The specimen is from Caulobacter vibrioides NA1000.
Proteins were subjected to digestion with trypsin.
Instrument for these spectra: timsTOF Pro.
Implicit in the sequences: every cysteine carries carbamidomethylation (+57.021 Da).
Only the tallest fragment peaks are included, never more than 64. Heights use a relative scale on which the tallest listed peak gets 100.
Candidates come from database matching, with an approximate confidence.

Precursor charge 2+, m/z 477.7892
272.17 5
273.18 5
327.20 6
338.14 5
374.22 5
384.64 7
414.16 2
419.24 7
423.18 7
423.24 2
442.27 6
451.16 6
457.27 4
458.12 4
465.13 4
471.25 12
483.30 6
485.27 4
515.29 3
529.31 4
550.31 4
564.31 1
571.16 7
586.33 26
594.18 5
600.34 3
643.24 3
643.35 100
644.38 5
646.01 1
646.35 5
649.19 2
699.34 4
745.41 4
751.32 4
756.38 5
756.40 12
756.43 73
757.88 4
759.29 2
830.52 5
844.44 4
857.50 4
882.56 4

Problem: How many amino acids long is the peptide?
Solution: 10 residues long.

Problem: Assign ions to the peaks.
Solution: y2 272.17; y4 442.27; y5 529.31; y6 586.33; y7 643.35; y8 756.43; y9-H2O²⁺ 419.24

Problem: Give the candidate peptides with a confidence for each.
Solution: VVIGGSAVPR
Confidence: 0.99

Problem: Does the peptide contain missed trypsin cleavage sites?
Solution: Zero missed sites.

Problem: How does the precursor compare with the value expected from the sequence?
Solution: m/z calculated: 477.7902. Resulting error: -2.1 ppm.

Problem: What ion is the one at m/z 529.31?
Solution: m/z 529.31: y5, the last 5 residues (SAVPR), charge 1+.